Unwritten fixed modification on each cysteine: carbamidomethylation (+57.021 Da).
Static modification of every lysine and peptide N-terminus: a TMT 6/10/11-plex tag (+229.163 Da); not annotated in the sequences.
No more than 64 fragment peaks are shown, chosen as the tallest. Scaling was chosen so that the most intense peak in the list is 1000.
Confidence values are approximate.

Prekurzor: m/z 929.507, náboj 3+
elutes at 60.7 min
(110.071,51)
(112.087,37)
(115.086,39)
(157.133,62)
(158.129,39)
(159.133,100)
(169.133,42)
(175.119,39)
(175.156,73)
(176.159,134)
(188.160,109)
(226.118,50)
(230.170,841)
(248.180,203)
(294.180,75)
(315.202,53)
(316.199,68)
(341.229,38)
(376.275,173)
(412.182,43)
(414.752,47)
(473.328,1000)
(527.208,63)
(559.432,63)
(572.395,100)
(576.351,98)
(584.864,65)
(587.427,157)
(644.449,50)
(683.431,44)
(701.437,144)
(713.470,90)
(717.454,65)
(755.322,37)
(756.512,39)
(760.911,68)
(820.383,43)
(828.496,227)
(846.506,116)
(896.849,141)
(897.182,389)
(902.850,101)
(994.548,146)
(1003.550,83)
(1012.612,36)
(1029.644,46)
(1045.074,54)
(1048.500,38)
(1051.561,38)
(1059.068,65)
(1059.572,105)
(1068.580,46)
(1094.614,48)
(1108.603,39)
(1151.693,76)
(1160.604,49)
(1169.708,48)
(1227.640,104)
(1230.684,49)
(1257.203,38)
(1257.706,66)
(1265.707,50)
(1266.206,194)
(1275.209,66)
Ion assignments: y1 +K = 376.28, y2 +P = 473.33, y3 +V = 572.40, y4 +E = 701.44, y9 = 1227.64, y12^2+ +PPV = 760.91, b1 +K = 587.43, b2 +G = 644.45, y4-18 = 683.43, y18-98^2+ = 1051.56, b3-98 = 713.47, b4-98 = 828.50, b4-98^2+ = 414.75, b6-98 = 1012.61, b7-98^2+ = 584.86, b15-98^2+ = 994.55, b16-98^2+ = 1059.07, b17-98^2+ = 1108.60, a1 = 559.43, parent-98^3+ = 896.85, internal PQ = 226.12, internal PPV = 294.18, internal ALR = 341.23, internal PQGE = 412.18, internal PQGED = 527.21, immonium R-17 = 112.09, tag ion = 230.17, parent-98^3+ 13C = 897.18, b16-98^2+ 13C = 1059.57
Proposed peptide: KGS[+79.9663]DALRPPVPQGEDEVPK
Confidence: very strong, 99%
Modifications: phosphorylation on S3; Elemental formula: C111[13C]12H204N28[15N]3O39P; Monoisotopic mass: 2785.4984 Da; Source protein: EH domain-binding protein 1-like protein 1 (EHBP1L1, Q8N3D4); Organism: Homo sapiens; Precursor neutral mass: 2785.499 Da; Order taken from the database: S3-R7, P8-V10, P11-D15

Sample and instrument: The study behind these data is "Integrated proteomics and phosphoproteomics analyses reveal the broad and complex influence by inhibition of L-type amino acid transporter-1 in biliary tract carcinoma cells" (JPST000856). This one is from Homo sapiens. The sample: strain: KKU-213; material: biliary tract cancer cells; extract: IMAC phosphopeptide enrichment. The enzyme used for digestion was trypsin. MS instrument: Q Exactive.